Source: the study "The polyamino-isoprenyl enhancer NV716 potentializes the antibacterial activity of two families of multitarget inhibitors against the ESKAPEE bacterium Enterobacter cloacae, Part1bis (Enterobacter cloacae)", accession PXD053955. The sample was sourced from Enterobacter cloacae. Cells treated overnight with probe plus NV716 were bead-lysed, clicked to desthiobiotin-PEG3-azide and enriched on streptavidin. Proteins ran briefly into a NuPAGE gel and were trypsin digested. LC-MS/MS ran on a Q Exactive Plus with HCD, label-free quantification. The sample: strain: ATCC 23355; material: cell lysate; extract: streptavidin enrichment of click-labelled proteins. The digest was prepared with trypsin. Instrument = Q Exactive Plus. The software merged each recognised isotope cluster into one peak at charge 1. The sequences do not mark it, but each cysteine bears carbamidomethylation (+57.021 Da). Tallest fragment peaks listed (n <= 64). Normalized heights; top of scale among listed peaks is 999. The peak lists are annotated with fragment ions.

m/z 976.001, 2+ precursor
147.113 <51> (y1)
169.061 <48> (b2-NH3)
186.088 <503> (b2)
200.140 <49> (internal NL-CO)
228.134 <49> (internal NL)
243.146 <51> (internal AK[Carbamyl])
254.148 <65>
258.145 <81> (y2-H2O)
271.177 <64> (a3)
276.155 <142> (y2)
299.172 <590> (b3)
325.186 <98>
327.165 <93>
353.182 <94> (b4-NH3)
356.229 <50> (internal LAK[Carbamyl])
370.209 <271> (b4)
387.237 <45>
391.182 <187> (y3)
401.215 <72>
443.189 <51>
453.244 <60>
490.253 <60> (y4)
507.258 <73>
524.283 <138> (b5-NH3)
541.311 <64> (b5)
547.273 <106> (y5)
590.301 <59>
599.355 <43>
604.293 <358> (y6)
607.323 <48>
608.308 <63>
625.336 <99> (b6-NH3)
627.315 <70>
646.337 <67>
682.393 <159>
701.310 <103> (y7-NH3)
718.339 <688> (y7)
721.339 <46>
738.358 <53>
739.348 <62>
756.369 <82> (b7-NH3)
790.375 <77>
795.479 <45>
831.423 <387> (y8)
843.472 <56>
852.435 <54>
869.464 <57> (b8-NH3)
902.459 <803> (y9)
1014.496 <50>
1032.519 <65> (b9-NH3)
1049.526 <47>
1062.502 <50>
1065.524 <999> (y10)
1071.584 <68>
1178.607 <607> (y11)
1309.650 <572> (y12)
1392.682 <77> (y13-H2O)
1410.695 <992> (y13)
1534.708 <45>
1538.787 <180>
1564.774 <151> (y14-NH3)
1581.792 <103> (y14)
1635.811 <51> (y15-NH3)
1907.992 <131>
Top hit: ANLAK[Carbamyl]TMLYAINGGVDEK - strong
Molecular formula: C84H139N23O28S | Bonds covered: 16 of 17 | Order taken from the database: A1-N2